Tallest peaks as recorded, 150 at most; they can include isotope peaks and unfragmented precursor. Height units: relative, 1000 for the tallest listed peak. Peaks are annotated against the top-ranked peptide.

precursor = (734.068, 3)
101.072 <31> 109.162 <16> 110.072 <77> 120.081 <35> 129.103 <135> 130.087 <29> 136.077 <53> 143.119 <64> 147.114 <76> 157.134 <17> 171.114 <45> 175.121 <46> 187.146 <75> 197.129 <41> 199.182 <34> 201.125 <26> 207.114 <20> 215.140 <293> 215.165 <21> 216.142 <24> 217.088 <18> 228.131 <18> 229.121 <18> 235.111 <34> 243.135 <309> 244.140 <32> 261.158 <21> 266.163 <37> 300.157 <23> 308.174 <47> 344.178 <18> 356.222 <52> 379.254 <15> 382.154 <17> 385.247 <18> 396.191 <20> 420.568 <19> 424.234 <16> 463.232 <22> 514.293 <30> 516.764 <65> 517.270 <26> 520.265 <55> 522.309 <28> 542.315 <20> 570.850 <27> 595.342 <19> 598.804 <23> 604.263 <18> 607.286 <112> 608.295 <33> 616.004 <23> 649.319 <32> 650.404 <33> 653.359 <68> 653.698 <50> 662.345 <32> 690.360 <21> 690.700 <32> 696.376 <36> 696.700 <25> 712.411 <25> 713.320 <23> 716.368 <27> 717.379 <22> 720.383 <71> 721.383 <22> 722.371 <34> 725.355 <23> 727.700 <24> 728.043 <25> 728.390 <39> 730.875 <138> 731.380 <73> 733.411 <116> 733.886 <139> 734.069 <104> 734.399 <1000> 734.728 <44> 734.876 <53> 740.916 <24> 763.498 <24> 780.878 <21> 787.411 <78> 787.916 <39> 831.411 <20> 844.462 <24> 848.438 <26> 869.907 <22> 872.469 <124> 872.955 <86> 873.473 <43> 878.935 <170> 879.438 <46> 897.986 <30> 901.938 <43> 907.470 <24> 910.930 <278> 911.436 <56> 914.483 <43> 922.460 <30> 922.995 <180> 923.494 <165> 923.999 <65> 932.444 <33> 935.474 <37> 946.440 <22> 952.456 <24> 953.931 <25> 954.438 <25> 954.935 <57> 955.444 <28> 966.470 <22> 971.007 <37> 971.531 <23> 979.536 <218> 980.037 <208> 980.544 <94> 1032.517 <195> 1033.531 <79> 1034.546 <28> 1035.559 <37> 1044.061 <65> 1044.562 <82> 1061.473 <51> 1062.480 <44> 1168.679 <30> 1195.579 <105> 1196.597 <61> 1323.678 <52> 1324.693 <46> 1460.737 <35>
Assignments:
147.114	y1
463.232	y4
520.265	y5
607.286	y6
720.383	y7
848.438	y8
935.474	y9
1032.517	y10
516.764	y10++
1195.579	y11
1323.678	y12
662.345	y12++
1460.737	y13
730.875	y13++
787.411	y14++
872.469	y16++
922.995	y17++
979.536	y18++
653.359	y18+++
1044.061	y19++
696.376	y19+++
243.135	b2
356.222	b3
514.293	b5
1168.679	b10
740.916	b13++
897.986	b17++
129.103	y1-H2O
130.087	y1-NH3
831.411	y8-NH3
722.371	y13-NH3++
914.483	y17-NH3++
971.007	y18-NH3++
1035.559	y19-NH3++
215.140	a2
728.390	precursor-NH3+++
734.069	precursor+++
143.119	int GI-CO
171.114	int GI
201.125	int IS
266.163	int HK
385.247	int LTGI
542.315	int LHKY
101.072	imm. Q
110.072	imm. H
136.077	imm. Y
216.142	a2 iso1
244.140	b2 iso1
517.270	y10++ iso1
608.295	y6 iso1
653.698	y18+++ iso1
721.383	y7 iso1
731.380	y13++ iso1
787.916	y14++ iso1
923.494	y17++ iso1
923.999	y17++ iso2
980.037	y18++ iso1
980.544	y18++ iso2
1044.562	y19++ iso1
1324.693	y12 iso1
Likeliest peptide: LELTGILHKYPSQISGGMQK, probability 0.99
PTMs: none
Chemical formula: C98H162N26O29S
Calculated monoisotopic mass: 2199.1722 Da
Explained intensity: 54%
Bonds covered: 18 of 19
Protein match: ABC transporter ATP-binding protein (C3Y92_14290, A0A4P6HSH3)
Neutral mass: 2199.182 Da
Order not shown by the fragments: M18-Q19

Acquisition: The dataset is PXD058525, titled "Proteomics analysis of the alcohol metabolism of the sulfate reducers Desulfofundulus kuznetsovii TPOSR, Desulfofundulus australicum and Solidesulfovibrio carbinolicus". Experimental condition: material: cells; genotype: wild type; treatment: electron donor: methanol; dose: 20 mM; medium: sulfate basal medium with cobalt and vitamin B12; time: mid-exponential phase. The proteins underwent trypsin digestion. Acquired on Orbitrap Exploris 480 with HCD.